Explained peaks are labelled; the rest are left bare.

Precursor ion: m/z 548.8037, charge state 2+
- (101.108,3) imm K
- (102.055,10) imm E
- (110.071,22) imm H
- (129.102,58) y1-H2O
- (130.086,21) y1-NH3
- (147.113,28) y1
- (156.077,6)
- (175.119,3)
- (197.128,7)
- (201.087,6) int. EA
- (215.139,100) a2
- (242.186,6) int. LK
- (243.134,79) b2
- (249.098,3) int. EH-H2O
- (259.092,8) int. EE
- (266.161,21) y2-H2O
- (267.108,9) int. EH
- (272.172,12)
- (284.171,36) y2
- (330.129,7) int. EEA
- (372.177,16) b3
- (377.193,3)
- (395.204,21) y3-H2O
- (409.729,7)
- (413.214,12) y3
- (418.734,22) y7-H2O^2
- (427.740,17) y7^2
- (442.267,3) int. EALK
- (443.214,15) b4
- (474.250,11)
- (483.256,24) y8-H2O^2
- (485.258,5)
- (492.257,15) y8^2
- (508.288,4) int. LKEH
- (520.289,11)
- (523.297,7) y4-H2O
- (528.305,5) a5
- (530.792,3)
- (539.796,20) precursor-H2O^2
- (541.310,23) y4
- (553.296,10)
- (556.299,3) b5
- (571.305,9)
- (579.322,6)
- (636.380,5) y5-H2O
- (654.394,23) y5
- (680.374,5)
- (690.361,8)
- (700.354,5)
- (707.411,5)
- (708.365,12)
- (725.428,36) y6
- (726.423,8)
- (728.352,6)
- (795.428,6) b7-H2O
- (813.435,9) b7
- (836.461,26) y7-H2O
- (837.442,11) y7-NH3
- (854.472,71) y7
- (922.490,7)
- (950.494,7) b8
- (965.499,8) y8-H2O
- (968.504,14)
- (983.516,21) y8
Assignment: LEEALKEHK 0.99
Elemental formula: C48H81N13O16
Explained intensity: 84%
Bonds covered: 8 of 8
From protein: Cilia- and flagella-associated protein 52 (CFAP52, Q8N1V2)
Protein's organism: Homo sapiens
Precursor neutral mass: 1095.593 Da

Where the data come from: The sample analysed here came from Homo sapiens. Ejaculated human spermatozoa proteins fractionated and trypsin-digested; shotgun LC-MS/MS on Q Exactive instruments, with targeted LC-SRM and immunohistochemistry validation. Conditions of this sample: material: ejaculated spermatozoa. The digesting enzyme was trypsin. Fragmented by HCD.